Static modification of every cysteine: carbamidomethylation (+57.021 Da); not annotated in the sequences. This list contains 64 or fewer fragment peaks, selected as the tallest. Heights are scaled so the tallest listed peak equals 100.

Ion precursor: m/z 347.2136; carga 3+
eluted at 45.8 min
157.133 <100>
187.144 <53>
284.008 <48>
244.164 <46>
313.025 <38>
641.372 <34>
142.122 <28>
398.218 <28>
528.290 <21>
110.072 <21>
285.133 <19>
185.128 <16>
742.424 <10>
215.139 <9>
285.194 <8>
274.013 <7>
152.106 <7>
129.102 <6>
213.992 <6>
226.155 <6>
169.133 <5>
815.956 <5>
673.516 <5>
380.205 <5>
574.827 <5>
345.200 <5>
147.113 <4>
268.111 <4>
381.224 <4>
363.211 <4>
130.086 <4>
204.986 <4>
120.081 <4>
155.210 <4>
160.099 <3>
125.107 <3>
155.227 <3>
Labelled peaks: 147.113 (y1), 244.164 (y2), 381.224 (y3), 528.290 (y4), 641.372 (y5), 742.424 (y6), 185.128 (b2), 129.102 (y1-18), 130.086 (y1-17), 226.155 (y2-18), 363.211 (y3-18), 157.133 (a2), 187.144 (internal LT-28), 215.139 (internal LT), 285.133 (internal FH), 398.218 (internal IFH), 110.072 (imm(H)), 120.081 (imm(F))
Putative peptide: AILTIFHPK (confident)
Theoretical neutral mass: 1038.6226 Da; Explained intensity: 67%; Backbone bonds with an ion: 7 of 8; From protein: Rho-related GTP-binding protein RhoJ (RHOJ, Q9H4E5); Protein's organism: Homo sapiens; Neutral mass: 1038.619 Da; Residues the ladder does not order: A1-I2

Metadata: The sample originates from Homo sapiens. Which fragmentation method? HCD.